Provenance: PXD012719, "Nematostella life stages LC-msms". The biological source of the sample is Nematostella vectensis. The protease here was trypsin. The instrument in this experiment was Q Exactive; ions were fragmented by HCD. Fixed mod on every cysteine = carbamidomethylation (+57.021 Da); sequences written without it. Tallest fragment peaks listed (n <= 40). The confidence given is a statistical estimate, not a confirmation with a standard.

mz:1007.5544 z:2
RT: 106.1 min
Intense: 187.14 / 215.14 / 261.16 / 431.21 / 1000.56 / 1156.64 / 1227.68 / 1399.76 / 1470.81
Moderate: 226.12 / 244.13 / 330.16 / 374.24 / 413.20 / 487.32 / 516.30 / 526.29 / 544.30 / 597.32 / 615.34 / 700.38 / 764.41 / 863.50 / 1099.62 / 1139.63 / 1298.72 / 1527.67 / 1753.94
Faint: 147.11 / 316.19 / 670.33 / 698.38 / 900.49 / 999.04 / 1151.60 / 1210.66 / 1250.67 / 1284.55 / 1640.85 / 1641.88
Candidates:
  TLTDIATAAGVHVNYLINK (prob. 0.99)
Modified residues: none; Chemical formula: C90H148N24O28; Bond coverage: 16 of 18; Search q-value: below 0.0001; Protein match: Adenosine kinase (NEMVEDRAFT_v1g163941, A7RXR7); Location: 106-124; Neutral mass: 2013.094 Da; Residues whose order the peaks leave open: T1-L2, N14-Y15
Peak labels: 147.11 -> y1 | 261.16 -> y2 | 374.24 -> y3 | 487.32 -> y4 | 863.50 -> y7 | 1000.56 -> y8 | 1099.62 -> y9 | 1156.64 -> y10 | 1227.68 -> y11 | 1298.72 -> y12 | 1399.76 -> y13 | 700.38 -> y13^2+ | 1470.81 -> y14 | 900.49 -> y17^2+ | 215.14 -> b2 | 316.19 -> b3 | 431.21 -> b4 | 544.30 -> b5 | 615.34 -> b6 | 1151.60 -> b12 | 1250.67 -> b13 | 1640.85 -> b16 | 1753.94 -> b17 | 244.13 -> y2-NH3 | 1139.63 -> y10-NH3 | 1210.66 -> y11-NH3 | 413.20 -> b4-H2O | 526.29 -> b5-H2O | 597.32 -> b6-H2O | 698.38 -> b7-H2O | 187.14 -> a2 | 516.30 -> a5 | 999.04 -> precursor-NH3^2+ | 330.16 -> LTD internal